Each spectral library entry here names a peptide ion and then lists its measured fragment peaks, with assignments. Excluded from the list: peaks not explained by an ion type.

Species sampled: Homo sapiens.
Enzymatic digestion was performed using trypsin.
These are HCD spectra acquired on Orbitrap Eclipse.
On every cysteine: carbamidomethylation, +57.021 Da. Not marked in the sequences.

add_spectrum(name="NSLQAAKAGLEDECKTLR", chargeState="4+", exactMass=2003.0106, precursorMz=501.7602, mass=np.array([174.087,339.191,389.251,394.706,461.226,473.912,516.742,521.272,563.957,582.294,610.801,611.302,646.322,710.366,745.891,781.406,921.453,1050.492,1220.588]), intensity=np.array([26,38,32,26,31,24,23,75,32,24,33,40,100,47,40,72,32,27,28]), annotation=["a2","y5 2+","y3","y6-H2O 2+","y7 2+","y12 3+","y8-H2O 2+","y14 3+","y15 3+","y9 2+","y10 2+","y10 2+ 13C","y11 2+","y12 2+","y13 2+","y14 2+","y7","y8","y10"])
Match confidence: secure

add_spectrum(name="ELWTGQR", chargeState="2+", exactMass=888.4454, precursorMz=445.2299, mass=np.array([159.092,175.119,215.139,225.123,243.133,303.177,315.653,343.173,360.199,411.202,461.247,512.253,629.319,630.304,647.326]), intensity=np.array([81,24,58,7,6,12,17,5,54,8,100,5,5,5,99]), annotation=["imm(W)","y1","a2","b2-H2O","b2","y2","y5-NH3 2+","y3-NH3","y3","b3-H2O","y4","b4-H2O","y5-H2O","y5-NH3","y5"])
Match confidence: secure

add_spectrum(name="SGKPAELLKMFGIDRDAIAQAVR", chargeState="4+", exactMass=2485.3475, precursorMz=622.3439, mass=np.array([141.101,169.096,175.118,186.122,273.155,298.138,411.223,500.288,524.306,528.299,544.319,564.305,570.287,586.329,586.580,639.694,642.854,652.401,682.709,683.372,706.389,716.388,728.440,738.740,781.438,781.909,796.456,845.956,902.498,924.555,959.042,1023.561,1059.085]), intensity=np.array([3,6,5,14,5,12,14,9,8,4,6,9,7,4,3,4,27,4,5,18,9,58,6,100,4,71,19,39,21,3,10,8,6]), annotation=["int(PA-CO)","int(PA)","y1","int(GK)","b3","int(PAE)","int(PAEL)","y9 2+","int(PAELL)","b10 2+","y5","y15 3+","b6","y21 4+","y21 4+ 13C","y17 3+","y12 2+","int(PAELLK)","y18 3+","b7","y19 3+","y13 2+","y7","y20 3+","y21 3+","y14 2+","b8","y15 2+","y16 2+","b9","y17 2+","y18 2+","y19 2+"])
Match confidence: secure

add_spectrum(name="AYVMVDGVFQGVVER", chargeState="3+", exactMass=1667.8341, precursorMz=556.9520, mass=np.array([120.080,136.075,203.121,207.113,231.117,235.108,272.124,276.135,334.176,335.186,403.233,559.322,670.351,687.376,834.446,1105.574]), intensity=np.array([44,13,14,35,14,40,21,20,21,22,30,100,23,27,39,23]), annotation=["imm(F)","imm(Y)","int(VM-CO)","a2","int(VM)","b2","int(VDG)","int(FQ)","b3","y6-H2O 2+","y3","y5","y6-NH3","y6","y7","y10"])
Match confidence: secure

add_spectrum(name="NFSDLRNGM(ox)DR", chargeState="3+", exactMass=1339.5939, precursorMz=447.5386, mass=np.array([120.080,175.119,234.124,245.092,350.677,382.672,407.222,439.220,464.736,496.733,508.252,540.251]), intensity=np.array([56,41,46,21,16,13,80,100,39,49,94,81]), annotation=["imm(F)","y1","a2","b2-NH3","y6-CH4SO 2+","y6 2+","y7-CH4SO 2+","y7 2+","y8-CH4SO 2+","y8 2+","y9-CH4SO 2+","y9 2+"])
Match confidence: secure